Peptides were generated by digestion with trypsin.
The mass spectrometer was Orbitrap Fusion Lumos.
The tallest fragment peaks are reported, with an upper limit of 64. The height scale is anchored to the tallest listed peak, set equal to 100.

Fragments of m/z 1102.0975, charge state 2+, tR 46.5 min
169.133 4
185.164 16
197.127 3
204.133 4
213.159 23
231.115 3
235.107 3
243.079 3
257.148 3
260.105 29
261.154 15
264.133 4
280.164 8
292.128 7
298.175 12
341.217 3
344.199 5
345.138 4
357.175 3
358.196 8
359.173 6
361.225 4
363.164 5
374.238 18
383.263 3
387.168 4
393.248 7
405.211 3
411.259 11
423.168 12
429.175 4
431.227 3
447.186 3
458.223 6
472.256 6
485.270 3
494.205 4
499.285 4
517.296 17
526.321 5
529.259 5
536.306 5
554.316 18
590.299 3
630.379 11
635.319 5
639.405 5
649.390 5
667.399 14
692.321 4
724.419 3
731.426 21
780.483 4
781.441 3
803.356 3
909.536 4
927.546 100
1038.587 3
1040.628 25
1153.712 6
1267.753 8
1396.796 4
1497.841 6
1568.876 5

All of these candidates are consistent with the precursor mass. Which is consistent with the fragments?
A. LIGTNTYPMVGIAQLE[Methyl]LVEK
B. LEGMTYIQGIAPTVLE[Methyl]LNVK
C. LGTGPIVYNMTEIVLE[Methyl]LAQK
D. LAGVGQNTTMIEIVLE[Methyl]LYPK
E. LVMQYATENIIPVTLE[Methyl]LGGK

Candidate E. Number of matched b and y ions: 1 for A, 1 for B, 0 for C, 1 for D and 17 for E.

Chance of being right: 0.90
Peak labels: y2 204.13 | y3 261.15 | y4 374.24 | y5 517.30 | y6 630.38 | y7 731.43 | y9 927.55 | y10 1040.63 | y11 1153.71 | y12 1267.75 | y13 1396.80 | y14 1497.84 | y15 1568.88 | b2 213.16 | b3 344.20 | b4 472.26 | b5 635.32 | y5-H2O 499.29 | y9-H2O 909.54 | a2 185.16 | internal PV-CO 169.13 | internal PV 197.13 | internal VM 231.12 | internal YA 235.11 | internal LE[Methyl] 257.15 | internal MQ 260.11 | internal QY-CO 264.13 | internal PVT-H2O 280.16 | internal QY 292.13 | internal PVT 298.18 | internal NII 341.22 | internal TEN 345.14 | internal ENI 357.18 | internal TLE[Methyl] 358.20 | internal VMQ 359.17 | internal QYA 363.16 | internal IPVT 411.26 | internal MQY 423.17 | internal TENI 458.22 | internal MQYA 494.21 | internal PVTLE[Methyl] 554.32 | internal PVTLE[Methyl]L 667.40